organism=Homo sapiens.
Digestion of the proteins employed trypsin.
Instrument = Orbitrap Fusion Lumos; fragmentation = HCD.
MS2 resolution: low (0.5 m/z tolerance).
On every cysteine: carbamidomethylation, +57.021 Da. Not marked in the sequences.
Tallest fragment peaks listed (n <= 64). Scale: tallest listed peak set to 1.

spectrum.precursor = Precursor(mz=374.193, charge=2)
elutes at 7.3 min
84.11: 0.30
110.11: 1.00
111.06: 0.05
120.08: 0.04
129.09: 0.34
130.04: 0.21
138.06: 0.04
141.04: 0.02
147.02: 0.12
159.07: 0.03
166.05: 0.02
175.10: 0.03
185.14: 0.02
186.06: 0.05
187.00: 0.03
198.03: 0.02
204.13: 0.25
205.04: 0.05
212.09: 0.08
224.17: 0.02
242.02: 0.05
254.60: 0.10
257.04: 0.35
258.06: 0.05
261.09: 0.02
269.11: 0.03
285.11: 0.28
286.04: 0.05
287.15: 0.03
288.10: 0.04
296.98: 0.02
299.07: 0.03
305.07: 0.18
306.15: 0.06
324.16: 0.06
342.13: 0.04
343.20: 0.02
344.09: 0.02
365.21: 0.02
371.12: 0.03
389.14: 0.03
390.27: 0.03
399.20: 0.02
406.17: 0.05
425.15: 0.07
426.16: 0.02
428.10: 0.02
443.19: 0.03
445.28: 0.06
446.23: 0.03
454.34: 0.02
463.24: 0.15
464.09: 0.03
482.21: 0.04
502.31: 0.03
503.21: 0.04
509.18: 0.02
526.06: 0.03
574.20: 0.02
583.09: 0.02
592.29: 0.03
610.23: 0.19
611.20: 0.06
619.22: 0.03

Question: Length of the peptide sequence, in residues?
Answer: The peptide has 7 residues.

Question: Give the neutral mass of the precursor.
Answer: The neutral mass is 746.371 Da, from (m/z − 1.00728) × 2.

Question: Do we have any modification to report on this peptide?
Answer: None.

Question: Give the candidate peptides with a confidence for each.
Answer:
* HFGTTGK (99%)

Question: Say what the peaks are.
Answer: [(120.08, "F immonium"), (129.09, "y1-H2O"), (147.02, "y1"), (186.06, "y2-H2O"), (204.13, "y2"), (257.04, "a2"), (285.11, "b2"), (288.10, "y3-NH3"), (305.07, "y3"), (324.16, "b3-H2O"), (342.13, "b3"), (389.14, "y4-NH3"), (406.17, "y4"), (425.15, "b4-H2O"), (426.16, "b4-H2O iso1"), (443.19, "b4"), (445.28, "y5-H2O"), (463.24, "y5"), (464.09, "y5 iso1"), (592.29, "y6-H2O"), (610.23, "y6"), (611.20, "y6 iso1")]

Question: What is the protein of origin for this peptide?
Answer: Myosin-2 (MYH2, Q9UKX2), residues 254 to 260 (not unique: other genes encoding it, 3).

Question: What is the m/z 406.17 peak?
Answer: m/z 406.17 = y4; the last 4 residues (TTGK), charge 1+.

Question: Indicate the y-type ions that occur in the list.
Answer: y1, y2, y3, y4, y5 and y6.